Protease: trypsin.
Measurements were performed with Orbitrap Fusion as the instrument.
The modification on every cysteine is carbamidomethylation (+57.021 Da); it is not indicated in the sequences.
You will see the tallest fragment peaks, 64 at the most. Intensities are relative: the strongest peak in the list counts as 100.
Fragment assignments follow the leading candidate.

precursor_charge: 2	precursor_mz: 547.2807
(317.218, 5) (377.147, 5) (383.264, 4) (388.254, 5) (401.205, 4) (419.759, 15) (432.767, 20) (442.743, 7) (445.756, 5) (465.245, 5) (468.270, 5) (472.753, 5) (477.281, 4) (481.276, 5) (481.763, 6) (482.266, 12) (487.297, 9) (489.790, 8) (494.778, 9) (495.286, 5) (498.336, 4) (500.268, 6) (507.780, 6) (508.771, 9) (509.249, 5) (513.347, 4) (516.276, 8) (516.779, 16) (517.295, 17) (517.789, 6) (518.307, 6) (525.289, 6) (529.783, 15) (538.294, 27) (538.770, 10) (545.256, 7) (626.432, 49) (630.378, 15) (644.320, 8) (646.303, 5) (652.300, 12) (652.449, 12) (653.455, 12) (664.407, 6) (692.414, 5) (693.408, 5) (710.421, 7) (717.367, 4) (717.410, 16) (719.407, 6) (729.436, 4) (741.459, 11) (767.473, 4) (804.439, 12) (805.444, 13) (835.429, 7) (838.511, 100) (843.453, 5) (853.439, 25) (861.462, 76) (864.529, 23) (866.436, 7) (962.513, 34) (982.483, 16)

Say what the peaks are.
861.46 y9, 962.51 y10, 517.30 y5, 717.41 y7, 630.38 y6, 804.44 y8, 538.77 precursor-NH3++, 481.76 y10++, 500.27 y5-NH3, 388.25 y4, 317.22 y3, 377.15 b4, 472.75 y10-H2O++, 843.45 y9-H2O

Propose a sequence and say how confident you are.
MTGSSIEAVAK
Certainty: 0.99

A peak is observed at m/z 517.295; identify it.
At m/z 517.295: y5, corresponding to the last 5 residues (EAVAK), charge 1+.

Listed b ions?
b4.